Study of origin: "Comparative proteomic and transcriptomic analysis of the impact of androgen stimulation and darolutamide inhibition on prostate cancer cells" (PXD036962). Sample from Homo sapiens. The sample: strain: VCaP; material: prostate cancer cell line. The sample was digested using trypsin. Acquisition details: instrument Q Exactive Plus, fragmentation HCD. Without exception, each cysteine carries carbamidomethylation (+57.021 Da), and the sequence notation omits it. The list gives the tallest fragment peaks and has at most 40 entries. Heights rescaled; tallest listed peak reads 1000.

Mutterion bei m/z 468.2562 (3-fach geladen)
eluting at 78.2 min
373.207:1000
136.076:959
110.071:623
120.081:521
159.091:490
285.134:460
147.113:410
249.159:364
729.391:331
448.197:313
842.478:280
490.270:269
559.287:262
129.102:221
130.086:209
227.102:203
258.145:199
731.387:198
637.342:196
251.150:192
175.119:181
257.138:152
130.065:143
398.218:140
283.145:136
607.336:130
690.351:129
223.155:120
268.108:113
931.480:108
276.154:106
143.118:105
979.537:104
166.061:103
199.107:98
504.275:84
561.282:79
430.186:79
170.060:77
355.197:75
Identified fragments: 373.21 [y3] | 136.08 [imm(Y)] | 110.07 [imm(H)] | 120.08 [imm(F)] | 159.09 [imm(W)] | 285.13 [internal-FH] | 147.11 [y1] | 249.16 [a2] | 729.39 [y6] | 448.20 [internal-YFH] | 842.48 [y7] | 490.27 [y8 2+] | 559.29 [y4] | 129.10 [y1-H2O] | 130.09 [y1-NH3] | 227.10 [internal-PE] | 258.15 [y2-H2O] | 731.39 [b6] | 251.15 [internal-HL] | 257.14 [internal-FH-CO] | 398.22 [internal-FHL] | 223.16 [internal-HL-CO] | 276.15 [y2] | 979.54 [y8] | 199.11 [internal-PE-CO] | 561.28 [b4] | 355.20 [y3-H2O]
Proposed peptide: LYFHLGIWPEK 99%
PTMs: none
Formula: C71H99N15O15
Monoisotopic mass: 1401.7445 Da
Error: +1.6 ppm
Bonds covered: 8 of 10
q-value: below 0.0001
Order taken from the database: L1-F3